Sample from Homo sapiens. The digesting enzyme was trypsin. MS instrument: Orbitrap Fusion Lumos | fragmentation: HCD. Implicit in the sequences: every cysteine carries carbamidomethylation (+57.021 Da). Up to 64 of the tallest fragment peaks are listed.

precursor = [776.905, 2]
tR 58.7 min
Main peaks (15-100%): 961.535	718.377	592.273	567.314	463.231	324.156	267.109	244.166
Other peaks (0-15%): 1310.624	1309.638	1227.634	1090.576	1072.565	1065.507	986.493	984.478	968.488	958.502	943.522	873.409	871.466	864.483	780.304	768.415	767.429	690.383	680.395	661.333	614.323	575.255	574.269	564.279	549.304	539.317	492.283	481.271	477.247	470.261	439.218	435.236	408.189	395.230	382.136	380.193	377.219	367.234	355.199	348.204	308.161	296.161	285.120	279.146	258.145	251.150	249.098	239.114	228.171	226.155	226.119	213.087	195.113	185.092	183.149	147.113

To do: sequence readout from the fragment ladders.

The precursor ion at m/z 776.905 carries charge 2+, so its neutral mass is 1551.795 Da.

y fragments, read from the C-terminus, starting with one water and one proton (19.018):
y1 147.113: +128.095 = K
y2 244.166: +97.053 = P
y4 470.261: +226.095 = tentatively E + P, order unknown
y5 567.314: +97.053 = P
y6 680.395: +113.081 = L/I
y7 767.429: +87.034 = S
y8 864.483: +97.054 = P
y9 961.535: +97.052 = P
y10 1090.576: +129.041 = E
y11 1227.634: +137.058 = H
Interval from the last y ion to the full peptide (MH+): 325.17 = a stretch that the mass alone does not identify

b-ion ladder, read starting at the N-terminus, from a single proton (1.007):
b2 213.087: +212.080 = tentatively D + P, order unknown
b4 463.231: +250.144 = tentatively H + L/I, order unknown
b5 592.273: +129.042 = E
b(n) 873.409: +281.136 = a stretch that the mass alone does not identify
b(n) 986.493: +113.084 = L/I
b(n) 1309.638: +323.145 = tentatively H + W, order unknown
Gap from the last b ion to MH+ - H2O: 225.15 = tentatively K + P, order unknown

Between the cleavages of b 213.087 and y 1227.634, by the precursor mass: 113.09 = L/I

That gives [gap 212.080]LHEPPSLP[gap 226.095]PK; these steps do not settle the rest. L stands for leucine or isoleucine, which have the same mass.

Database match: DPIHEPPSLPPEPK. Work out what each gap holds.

The gap of 212.080 is DP, calculated 212.080.
The gap of 226.095 is PE, calculated 226.095.
The whole peptide comes to 1551.793 Da, against 1551.795 measured.

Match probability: 0.99
What each peak is:
y9	961.535
y5	567.314
y2	244.166
b5	592.273
int HE	267.109
b4	463.231
int EPP	324.156
y10	1090.576
int PIHE	477.247
b9	986.493
a4	435.236
a5	564.279
y8	864.483
int PPSL	395.230
y4	470.261
y11²⁺	614.323
y11	1227.634
y2-H2O	226.155
int HE-H2O	249.098
int PIH	348.204
int HE-CO	239.114
b9-H2O	968.488
b2	213.087
b12	1309.638
int IHE	380.193
a2	185.092
y1	147.113
y9²⁺	481.271
y10-H2O	1072.565
b3-H2O	308.161
y5-H2O	549.304
int IH	251.150
y3-H2O	355.199
y7	767.429
y9-H2O	943.522
y6	680.395
a9	958.502
int PP	195.113
int PPSLP	492.283
b8	873.409